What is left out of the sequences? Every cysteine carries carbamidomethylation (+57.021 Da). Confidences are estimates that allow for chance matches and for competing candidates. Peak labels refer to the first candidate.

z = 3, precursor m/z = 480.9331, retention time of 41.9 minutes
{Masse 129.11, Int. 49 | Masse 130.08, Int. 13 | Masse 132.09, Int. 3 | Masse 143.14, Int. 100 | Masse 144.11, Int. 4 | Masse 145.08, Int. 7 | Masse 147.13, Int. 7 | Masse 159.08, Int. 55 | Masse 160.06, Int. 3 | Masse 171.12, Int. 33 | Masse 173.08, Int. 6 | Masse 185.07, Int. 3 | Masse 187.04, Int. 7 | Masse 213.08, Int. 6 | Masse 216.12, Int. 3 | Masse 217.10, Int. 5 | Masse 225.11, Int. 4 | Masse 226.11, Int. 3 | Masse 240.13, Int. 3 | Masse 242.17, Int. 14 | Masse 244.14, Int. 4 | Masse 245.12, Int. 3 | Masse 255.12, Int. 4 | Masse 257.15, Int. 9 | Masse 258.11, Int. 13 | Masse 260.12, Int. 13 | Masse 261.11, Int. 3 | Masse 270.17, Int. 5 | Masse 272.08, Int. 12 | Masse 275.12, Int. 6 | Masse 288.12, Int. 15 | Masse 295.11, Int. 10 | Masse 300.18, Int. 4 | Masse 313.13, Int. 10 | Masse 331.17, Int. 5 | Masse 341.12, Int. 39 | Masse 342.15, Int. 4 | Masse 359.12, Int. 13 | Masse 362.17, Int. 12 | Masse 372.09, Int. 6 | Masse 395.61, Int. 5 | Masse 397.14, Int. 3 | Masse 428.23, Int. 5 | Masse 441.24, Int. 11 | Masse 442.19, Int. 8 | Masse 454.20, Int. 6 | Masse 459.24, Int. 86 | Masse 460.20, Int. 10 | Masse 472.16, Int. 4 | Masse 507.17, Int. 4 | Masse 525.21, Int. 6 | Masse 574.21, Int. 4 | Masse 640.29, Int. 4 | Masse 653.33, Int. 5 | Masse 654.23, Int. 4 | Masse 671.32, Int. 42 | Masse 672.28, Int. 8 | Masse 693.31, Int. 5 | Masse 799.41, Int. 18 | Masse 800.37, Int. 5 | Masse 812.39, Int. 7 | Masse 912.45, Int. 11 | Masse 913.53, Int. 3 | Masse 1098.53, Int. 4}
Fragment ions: {"147.13": "y1 +K", "275.12": "y2 +Q", "362.17": "y3 +S", "459.24": "y4 +P", "574.21": "y5 +D", "288.12": "y5++", "671.32": "y6 +P", "799.41": "y7 +K", "912.45": "y8 +L", "1098.53": "y9 +W", "171.12": "b2 +AV", "242.17": "b3 +A", "129.11": "y1-H2O", "257.15": "y2-H2O", "258.11": "y2-NH3", "441.24": "y4-H2O", "653.33": "y6-H2O", "143.14": "a2", "313.13": "b6-H2O++ or b6-NH3++", "159.08": "Imm-W", "460.20": "y4 isotope", "672.28": "y6 isotope", "800.37": "y7 isotope", "913.53": "y8 isotope"}
Top candidate: AVATWLKPDPSQK (secure, 99%)
Mods: none | Matched intensity: 67% | Bond coverage: 11 of 12 | Precursor neutral mass: 1439.777 Da

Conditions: The proteins underwent trypsin digestion. Fragmented by HCD. Low-resolution MS/MS; allow 0.5 m/z on fragment masses.